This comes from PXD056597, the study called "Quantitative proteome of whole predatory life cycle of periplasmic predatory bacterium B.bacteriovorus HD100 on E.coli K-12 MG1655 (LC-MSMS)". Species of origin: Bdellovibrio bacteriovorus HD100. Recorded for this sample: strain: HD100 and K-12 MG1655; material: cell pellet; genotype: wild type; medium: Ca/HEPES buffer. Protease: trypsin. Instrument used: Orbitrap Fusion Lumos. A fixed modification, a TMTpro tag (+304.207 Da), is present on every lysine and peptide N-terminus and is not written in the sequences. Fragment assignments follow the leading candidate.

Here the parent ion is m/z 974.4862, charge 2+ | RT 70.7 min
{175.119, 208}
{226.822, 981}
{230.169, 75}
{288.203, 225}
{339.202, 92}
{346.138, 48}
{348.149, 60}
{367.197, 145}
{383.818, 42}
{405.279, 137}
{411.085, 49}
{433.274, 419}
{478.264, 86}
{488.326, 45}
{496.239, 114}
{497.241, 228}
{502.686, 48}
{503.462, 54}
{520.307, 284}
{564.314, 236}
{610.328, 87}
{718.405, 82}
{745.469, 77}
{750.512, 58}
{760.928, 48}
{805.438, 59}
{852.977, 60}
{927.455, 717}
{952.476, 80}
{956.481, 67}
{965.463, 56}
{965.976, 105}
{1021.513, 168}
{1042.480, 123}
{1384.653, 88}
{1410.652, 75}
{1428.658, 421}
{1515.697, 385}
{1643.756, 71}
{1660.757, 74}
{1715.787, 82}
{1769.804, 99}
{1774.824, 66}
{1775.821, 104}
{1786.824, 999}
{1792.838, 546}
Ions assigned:
y1: 175.119
y2: 288.203
y4: 564.314
y7: 927.455
y8: 1042.480
y12: 1428.658
y13: 1515.697
b1: 433.274
b2: 520.307
b4: 718.405
b5: 805.438
b7: 1021.513
b10: 1384.653
b12: 1660.757
y12-H2O: 1410.652
b12-NH3: 1643.756
a1: 405.279
p-NH3(2+): 965.976
Interpretation: QSPTSTDFSEFELR [99%]
Elemental formula: C79[13C]7H131N19[15N]2O30; Theoretical neutral mass: 1946.9546 Da; Error: +1.7 ppm; Explained intensity: 46%; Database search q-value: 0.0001; Species: Bdellovibrio bacteriovorus; Precursor neutral mass: 1946.958 Da; Order taken from the database: P3-T4, F8-E10, F11-E12